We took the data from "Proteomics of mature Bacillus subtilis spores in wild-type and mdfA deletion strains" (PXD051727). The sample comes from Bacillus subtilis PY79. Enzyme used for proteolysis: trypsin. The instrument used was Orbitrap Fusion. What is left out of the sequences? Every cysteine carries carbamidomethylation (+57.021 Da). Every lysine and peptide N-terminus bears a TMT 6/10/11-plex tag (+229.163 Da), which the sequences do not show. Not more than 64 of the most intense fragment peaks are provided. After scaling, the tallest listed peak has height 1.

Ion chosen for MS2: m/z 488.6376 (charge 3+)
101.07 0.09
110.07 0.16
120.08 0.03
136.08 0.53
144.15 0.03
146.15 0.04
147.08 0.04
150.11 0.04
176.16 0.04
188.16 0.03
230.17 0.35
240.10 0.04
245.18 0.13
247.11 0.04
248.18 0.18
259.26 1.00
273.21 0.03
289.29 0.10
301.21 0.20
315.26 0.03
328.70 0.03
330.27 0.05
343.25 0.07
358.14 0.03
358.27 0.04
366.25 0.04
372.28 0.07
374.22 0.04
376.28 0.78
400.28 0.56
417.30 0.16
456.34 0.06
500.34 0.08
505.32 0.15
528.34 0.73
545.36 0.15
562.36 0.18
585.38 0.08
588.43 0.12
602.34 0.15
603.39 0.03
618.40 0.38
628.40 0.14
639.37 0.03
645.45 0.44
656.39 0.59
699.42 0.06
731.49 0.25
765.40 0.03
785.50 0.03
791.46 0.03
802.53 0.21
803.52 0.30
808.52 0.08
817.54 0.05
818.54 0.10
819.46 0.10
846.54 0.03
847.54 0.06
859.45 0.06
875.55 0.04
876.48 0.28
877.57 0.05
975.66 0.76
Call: AVQQYGVLK
Certainty: 99%
Alternatives: none close
Modifications: only the fixed ones
Formula: C62[13C]8H116N14[15N]2O17
Precursor error: -0.3 ppm
Matched intensity: 50%
Cleavages seen: 8 of 8
Protein's organism: Bacillus subtilis
Order not fixed by the main ion series: none
Matched peaks: imm Q 101.07 | imm Y 136.08 | cleaved tag 230.17 | y2²⁺ 245.18 | a1 273.21 | b1 301.21 | y1-H2O 358.27 | a2 372.28 | y1 376.28 | b2 400.28 | a3 500.34 | b3 528.34 | y3 588.43 | a4 628.40 | b4-NH3 639.37 | y4 645.45 | b4 656.39 | a5 791.46 | y5 808.52 | b5 819.46 | b6-NH3 859.45 | b6 876.48